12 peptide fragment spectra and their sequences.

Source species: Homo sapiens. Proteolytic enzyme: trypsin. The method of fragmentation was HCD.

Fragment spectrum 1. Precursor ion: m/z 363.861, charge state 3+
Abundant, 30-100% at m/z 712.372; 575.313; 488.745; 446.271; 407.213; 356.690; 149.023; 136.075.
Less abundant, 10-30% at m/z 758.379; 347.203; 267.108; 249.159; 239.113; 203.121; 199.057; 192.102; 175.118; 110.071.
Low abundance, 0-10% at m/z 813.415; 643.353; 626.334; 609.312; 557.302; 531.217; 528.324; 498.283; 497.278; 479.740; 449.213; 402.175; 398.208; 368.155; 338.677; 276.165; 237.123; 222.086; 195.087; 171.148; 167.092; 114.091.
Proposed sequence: LYTHQ[Deamidated]VATR 0.99
Backbone bonds with an ion: 8 of 8
Source protein: Cyclin-dependent kinase 20 (CDK20, Q8IZL9)
Fragment assignments:
* 110.07 = H immonium
* 136.08 = Y immonium
* 175.12 = y1
* 239.11 = TH internal
* 249.16 = a2
* 267.11 = HQ[Deamidated] internal
* 276.17 = y2
* 347.20 = y3
* 356.69 = y6++
* 368.16 = THQ[Deamidated] internal
* 398.21 = y7-H2O++
* 402.18 = YTH internal
* 407.21 = y7++
* 446.27 = y4
* 479.74 = y8-H2O++
* 488.75 = y8++
* 531.22 = YTHQ[Deamidated] internal
* 557.30 = y5-H2O
* 575.31 = y5
* 712.37 = y6
* 813.42 = y7

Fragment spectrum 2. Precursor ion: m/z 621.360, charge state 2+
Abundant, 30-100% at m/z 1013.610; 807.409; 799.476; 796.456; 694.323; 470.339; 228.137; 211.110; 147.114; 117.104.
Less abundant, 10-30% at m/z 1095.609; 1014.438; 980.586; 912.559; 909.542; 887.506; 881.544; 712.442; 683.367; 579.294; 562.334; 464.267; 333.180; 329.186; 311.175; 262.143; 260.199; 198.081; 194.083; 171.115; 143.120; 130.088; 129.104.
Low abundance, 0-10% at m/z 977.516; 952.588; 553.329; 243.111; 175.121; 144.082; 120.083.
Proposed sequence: VQTLSNQPLLK picked at isotope +1 0.90
Backbone bonds with an ion: 7 of 10
Source protein: Cell cycle and apoptosis regulator protein 2 (CCAR2, Q8N163)
Fragment assignments:
* 129.10 = y1-H2O
* 130.09 = y1-NH3
* 147.11 = y1
* 211.11 = b2-NH3
* 228.14 = b2
* 243.11 = NQ internal
* 260.20 = y2
* 311.18 = b3-H2O
* 329.19 = b3
* 470.34 = y4
* 562.33 = y10-H2O++
* 712.44 = y6
* 799.48 = y7
* 912.56 = y8
* 1013.61 = y9

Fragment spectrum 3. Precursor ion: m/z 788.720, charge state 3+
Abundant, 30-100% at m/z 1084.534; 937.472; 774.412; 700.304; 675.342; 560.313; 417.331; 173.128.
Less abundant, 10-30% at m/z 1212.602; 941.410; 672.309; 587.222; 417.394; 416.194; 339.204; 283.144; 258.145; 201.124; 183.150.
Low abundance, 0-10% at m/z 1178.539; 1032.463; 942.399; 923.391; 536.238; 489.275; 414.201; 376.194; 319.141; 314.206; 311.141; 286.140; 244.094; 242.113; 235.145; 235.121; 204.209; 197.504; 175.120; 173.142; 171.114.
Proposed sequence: YDGNHIPGSPLQFYVDAINSR picked at isotope +1 0.90
Backbone bonds with an ion: 12 of 20
Source protein: Filamin-C (FLNC, Q14315)
Fragment assignments:
* 175.12 = y1
* 242.11 = PGS internal
* 283.14 = FY-CO internal
* 286.14 = VDA internal
* 311.14 = FY internal
* 339.20 = PLQ internal
* 376.19 = y3
* 414.20 = DAIN internal
* 489.28 = y4
* 560.31 = y5
* 587.22 = b5
* 672.31 = a6
* 675.34 = y6
* 700.30 = b6
* 774.41 = y7
* 923.39 = b9-H2O
* 937.47 = y8
* 941.41 = b9
* 1084.53 = y9
* 1212.60 = y10

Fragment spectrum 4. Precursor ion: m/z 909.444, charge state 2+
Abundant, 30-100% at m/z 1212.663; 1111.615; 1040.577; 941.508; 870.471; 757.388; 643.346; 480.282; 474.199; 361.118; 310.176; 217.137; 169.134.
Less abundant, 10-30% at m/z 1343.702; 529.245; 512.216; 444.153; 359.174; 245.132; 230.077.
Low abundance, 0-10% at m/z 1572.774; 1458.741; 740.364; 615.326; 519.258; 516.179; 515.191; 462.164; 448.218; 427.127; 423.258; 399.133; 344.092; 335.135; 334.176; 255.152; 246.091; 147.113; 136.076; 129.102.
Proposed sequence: LMNDMTAVALNYGIYK picked at isotope +1 0.85
Backbone bonds with an ion: 14 of 15
Source protein: Heat shock protein 105 kDa (HSPH1, Q92598)
Fragment assignments:
* 129.10 = y1-H2O
* 136.08 = Y immonium
* 147.11 = y1
* 217.14 = a2
* 230.08 = ND internal
* 245.13 = b2
* 246.09 = MN internal
* 310.18 = y2
* 334.18 = YGI internal
* 335.14 = NYG internal
* 359.17 = b3
* 361.12 = MND internal
* 423.26 = y3
* 448.22 = LNYG internal
* 462.16 = NDMT internal
* 474.20 = b4
* 480.28 = y4
* 643.35 = y5
* 740.36 = y6-NH3
* 757.39 = y6
* 870.47 = y7
* 941.51 = y8
* 1040.58 = y9
* 1111.62 = y10
* 1212.66 = y11
* 1343.70 = y12
* 1458.74 = y13
* 1572.77 = y14

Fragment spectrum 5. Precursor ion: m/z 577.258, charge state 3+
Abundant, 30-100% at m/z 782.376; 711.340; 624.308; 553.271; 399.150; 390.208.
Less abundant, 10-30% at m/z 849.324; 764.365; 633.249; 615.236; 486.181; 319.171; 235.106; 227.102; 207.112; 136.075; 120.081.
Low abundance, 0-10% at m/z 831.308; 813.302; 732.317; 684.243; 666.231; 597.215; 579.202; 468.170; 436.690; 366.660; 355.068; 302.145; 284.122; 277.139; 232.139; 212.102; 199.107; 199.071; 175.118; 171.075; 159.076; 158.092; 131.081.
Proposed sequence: ESPEGDSFVASAYASGR 0.99
Backbone bonds with an ion: 9 of 16
Source protein: Protein naked cuticle homolog 2 (NKD2, Q969F2)
Fragment assignments:
* 120.08 = F immonium
* 131.08 = AS-CO internal
* 136.08 = Y immonium
* 158.09 = y1-NH3
* 159.08 = AS internal
* 175.12 = y1
* 199.07 = b2-H2O
* 199.11 = PE-CO internal
* 207.11 = SF-CO internal
* 227.10 = PE internal
* 232.14 = y2
* 235.11 = SF internal
* 277.14 = y5++
* 284.12 = PEG internal
* 302.15 = y3-NH3
* 319.17 = y3
* 390.21 = y4
* 399.15 = PEGD internal
* 486.18 = PEGDS internal
* 553.27 = y5
* 597.22 = b6-H2O
* 624.31 = y6
* 633.25 = PEGDSF internal
* 684.24 = b7-H2O
* 711.34 = y7
* 764.37 = y8-H2O
* 782.38 = y8
* 831.31 = b8-H2O
* 849.32 = b8

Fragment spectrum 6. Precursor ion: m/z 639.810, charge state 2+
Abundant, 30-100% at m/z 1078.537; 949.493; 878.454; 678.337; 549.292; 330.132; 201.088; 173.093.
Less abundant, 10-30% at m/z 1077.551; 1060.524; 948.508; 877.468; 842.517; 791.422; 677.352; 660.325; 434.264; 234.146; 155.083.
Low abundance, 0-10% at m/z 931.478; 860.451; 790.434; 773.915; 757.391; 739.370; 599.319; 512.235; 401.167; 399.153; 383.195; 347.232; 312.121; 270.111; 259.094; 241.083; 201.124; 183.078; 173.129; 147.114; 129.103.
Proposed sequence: AEEASLQ[Deamidated]DSLSK 0.99
Backbone bonds with an ion: 10 of 11
Fragment assignments:
* 129.10 = y1-H2O
* 147.11 = y1
* 173.09 = a2
* 173.13 = SL-CO internal
* 183.08 = b2-H2O
* 201.09 = b2
* 201.12 = SL internal
* 234.15 = y2
* 241.08 = EE-H2O internal
* 259.09 = EE internal
* 312.12 = b3-H2O
* 330.13 = b3
* 347.23 = y3
* 401.17 = b4
* 434.26 = y4
* 549.29 = y5
* 660.33 = y6-H2O
* 678.34 = y6
* 791.42 = y7
* 878.45 = y8
* 931.48 = y9-H2O
* 949.49 = y9
* 1060.52 = y10-H2O
* 1078.54 = y10

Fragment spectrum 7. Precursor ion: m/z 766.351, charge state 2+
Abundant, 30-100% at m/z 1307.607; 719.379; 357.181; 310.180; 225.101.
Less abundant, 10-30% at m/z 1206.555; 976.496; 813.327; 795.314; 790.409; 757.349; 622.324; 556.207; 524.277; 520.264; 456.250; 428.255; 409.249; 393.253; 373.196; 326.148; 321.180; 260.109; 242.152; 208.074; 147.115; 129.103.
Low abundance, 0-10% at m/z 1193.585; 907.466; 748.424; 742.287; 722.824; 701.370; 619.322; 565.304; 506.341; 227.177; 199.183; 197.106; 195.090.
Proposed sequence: SHTDDWAPGPFSSK 0.99
Backbone bonds with an ion: 10 of 13
Source protein: T-lymphocyte surface antigen Ly-9 (LY9, Q9HBG7)
Fragment assignments:
* 129.10 = y1-H2O
* 147.12 = y1
* 197.11 = a2
* 225.10 = b2
* 321.18 = y3
* 326.15 = b3
* 556.21 = b5
* 565.30 = y5
* 622.32 = y6
* 701.37 = y7-H2O
* 719.38 = y7
* 722.82 = y13++
* 742.29 = b6
* 757.35 = p-H2O++
* 790.41 = y8
* 795.31 = b7-H2O
* 813.33 = b7
* 976.50 = y9
* 1206.56 = y11
* 1307.61 = y12

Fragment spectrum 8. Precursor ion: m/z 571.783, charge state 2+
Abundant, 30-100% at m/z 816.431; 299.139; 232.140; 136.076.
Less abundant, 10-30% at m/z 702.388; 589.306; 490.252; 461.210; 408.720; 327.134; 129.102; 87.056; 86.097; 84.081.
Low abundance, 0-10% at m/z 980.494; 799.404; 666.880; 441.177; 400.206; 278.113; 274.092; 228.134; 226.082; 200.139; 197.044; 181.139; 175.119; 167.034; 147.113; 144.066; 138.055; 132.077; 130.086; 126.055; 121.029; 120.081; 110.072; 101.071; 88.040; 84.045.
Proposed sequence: YYNLKNDGR 0.99
Backbone bonds with an ion: 7 of 8
Source protein: Interstitial collagenase (MMP1, P03956)
Fragment assignments:
* 84.08 = K-NH3 immonium
* 86.10 = L/I immonium
* 87.06 = N immonium
* 88.04 = D immonium
* 136.08 = Y immonium
* 175.12 = y1
* 200.14 = NL-CO internal
* 228.13 = NL internal
* 232.14 = y2
* 278.11 = YN internal
* 299.14 = a2
* 327.13 = b2
* 400.21 = y7-NH3++
* 408.72 = y7++
* 441.18 = b3
* 461.21 = y4
* 490.25 = y8++
* 589.31 = y5
* 702.39 = y6
* 799.40 = y7-NH3
* 816.43 = y7

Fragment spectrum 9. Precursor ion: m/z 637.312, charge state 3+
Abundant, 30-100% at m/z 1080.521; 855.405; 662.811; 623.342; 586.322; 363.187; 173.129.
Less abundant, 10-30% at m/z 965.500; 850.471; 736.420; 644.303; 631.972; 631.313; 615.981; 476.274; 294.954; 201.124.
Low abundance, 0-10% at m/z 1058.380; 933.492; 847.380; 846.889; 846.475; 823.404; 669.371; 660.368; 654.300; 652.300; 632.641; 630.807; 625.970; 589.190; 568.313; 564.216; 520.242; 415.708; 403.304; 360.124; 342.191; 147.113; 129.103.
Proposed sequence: SLKEQPM[Oxidation]DDNIFISEK 0.99
Backbone bonds with an ion: 11 of 15
Source protein: Disintegrin and metalloproteinase domain-containing protein 32 (ADAM32, Q8TC27)
Fragment assignments:
* 129.10 = y1-H2O
* 147.11 = y1
* 173.13 = a2
* 201.12 = b2
* 342.19 = b6++
* 360.12 = PM[Oxidation]D internal
* 363.19 = y3
* 415.71 = b7++
* 476.27 = y4
* 568.31 = b5-H2O
* 586.32 = b5
* 589.19 = PM[Oxidation]DDN internal
* 615.98 = p-CH4SO+++
* 623.34 = y5
* 630.81 = y11-CH4SO++
* 631.31 = p-H2O+++
* 644.30 = b11++
* 654.30 = y11-NH3++
* 662.81 = y11++
* 736.42 = y6
* 823.40 = y14-CH4SO++
* 846.89 = y14-NH3++
* 850.47 = y7
* 855.41 = y14++
* 965.50 = y8
* 1080.52 = y9

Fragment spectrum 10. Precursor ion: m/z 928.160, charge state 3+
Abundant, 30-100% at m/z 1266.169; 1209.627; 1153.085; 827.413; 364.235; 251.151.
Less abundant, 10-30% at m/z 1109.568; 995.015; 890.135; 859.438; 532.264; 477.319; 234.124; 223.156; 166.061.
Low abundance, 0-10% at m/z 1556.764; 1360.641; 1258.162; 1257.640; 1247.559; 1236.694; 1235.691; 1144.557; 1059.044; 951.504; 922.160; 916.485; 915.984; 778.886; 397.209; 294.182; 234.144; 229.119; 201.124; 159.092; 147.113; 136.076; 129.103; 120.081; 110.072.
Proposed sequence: IHLISTQSAIPYALRVELEDWNGR picked at isotope +1 0.90
Backbone bonds with an ion: 11 of 23
Source protein: Fibrinogen gamma chain (FGG, P02679)
Fragment assignments:
* 110.07 = H immonium
* 136.08 = Y immonium
* 159.09 = W immonium
* 201.12 = IS internal
* 223.16 = a2
* 229.12 = VE internal
* 251.15 = b2
* 364.24 = b3
* 477.32 = b4
* 532.26 = y4
* 859.44 = y14++
* 890.14 = y23+++
* 915.98 = y15++
* 916.49 = y15++ M+1
* 922.16 = p-NH3+++
* 951.50 = y16++
* 995.02 = y17++
* 1059.04 = y18++
* 1109.57 = y19++
* 1153.09 = y20++
* 1209.63 = y21++
* 1266.17 = y22++

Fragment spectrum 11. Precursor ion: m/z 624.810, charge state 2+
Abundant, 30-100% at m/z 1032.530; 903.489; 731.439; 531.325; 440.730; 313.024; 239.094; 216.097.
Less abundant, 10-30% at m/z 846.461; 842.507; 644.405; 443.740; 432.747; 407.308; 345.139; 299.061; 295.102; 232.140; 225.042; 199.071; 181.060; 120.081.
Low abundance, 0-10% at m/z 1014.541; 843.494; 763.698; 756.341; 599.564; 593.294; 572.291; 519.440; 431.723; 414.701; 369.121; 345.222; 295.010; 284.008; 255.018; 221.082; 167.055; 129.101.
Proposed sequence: SQEGDSISVIGR picked at isotope +1 0.90
Backbone bonds with an ion: 8 of 11
Source protein: Carboxypeptidase D (CPD, O75976)
Fragment assignments:
* 199.07 = b2-NH3
* 216.10 = b2
* 232.14 = y2
* 345.14 = b3
* 345.22 = y3
* 443.74 = y9-NH3++
* 531.33 = y5
* 572.29 = y11-NH3++
* 644.41 = y6
* 731.44 = y7
* 846.46 = y8
* 903.49 = y9
* 1032.53 = y10

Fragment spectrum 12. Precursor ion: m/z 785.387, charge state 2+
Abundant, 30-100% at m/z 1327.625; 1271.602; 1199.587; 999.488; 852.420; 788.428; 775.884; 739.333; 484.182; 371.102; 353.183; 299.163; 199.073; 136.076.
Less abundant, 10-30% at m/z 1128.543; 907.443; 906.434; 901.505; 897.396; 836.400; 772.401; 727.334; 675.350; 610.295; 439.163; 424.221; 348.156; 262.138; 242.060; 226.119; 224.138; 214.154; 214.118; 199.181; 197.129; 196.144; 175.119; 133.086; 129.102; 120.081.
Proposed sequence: QLQAEFIESGQYR picked at isotope +1 0.90
Backbone bonds with an ion: 7 of 12
Source protein: Transcription initiation factor TFIID subunit 7-like (TAF7L, Q5H9L4)
Fragment assignments:
* 120.08 = F immonium
* 136.08 = Y immonium
* 175.12 = y1
* 214.15 = a2
* 224.14 = b2-H2O
* 348.16 = AEF internal
* 353.18 = b3-NH3
* 424.22 = b4-NH3
* 610.30 = y5
* 739.33 = y6
* 775.88 = p-H2O++
* 852.42 = y7
* 999.49 = y8
* 1128.54 = y9
* 1327.63 = y11